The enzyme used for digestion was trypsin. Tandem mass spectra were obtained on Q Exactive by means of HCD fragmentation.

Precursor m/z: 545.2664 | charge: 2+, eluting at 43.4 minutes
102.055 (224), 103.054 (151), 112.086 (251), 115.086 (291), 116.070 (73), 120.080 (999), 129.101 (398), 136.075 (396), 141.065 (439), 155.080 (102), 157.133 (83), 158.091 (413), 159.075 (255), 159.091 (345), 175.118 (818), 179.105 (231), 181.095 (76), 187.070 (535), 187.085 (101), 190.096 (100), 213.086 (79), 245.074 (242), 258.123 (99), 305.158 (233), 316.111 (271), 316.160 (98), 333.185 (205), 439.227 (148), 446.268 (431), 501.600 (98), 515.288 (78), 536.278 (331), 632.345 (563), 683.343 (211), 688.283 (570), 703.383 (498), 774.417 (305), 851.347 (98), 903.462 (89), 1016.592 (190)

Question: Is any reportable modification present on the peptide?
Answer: None.

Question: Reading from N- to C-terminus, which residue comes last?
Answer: R (arginine).

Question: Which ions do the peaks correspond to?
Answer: 175.12: y1, 632.35: y5, 187.07: b2, 703.38: y6, 446.27: y4, 158.09: y1-NH3, 159.09: immonium W, 774.42: y7, 316.11: b3, 159.08: a2, 112.09: immonium R-NH3, 245.07: DE internal, 102.06: immonium E, 333.19: y3, 258.12: AW internal, 316.16: y3-NH3, 903.46: y8

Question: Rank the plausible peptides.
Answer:
- ADEAAWLSAR [high]

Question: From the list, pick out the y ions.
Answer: y1, y3, y4, y5, y6, y7 and y8.

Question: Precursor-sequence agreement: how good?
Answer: Error -6.3 ppm vs. calculated m/z 545.2698.

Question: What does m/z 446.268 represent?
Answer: The peak at m/z 446.268 comes from y4, that is, the last 4 residues (LSAR), charge 1+.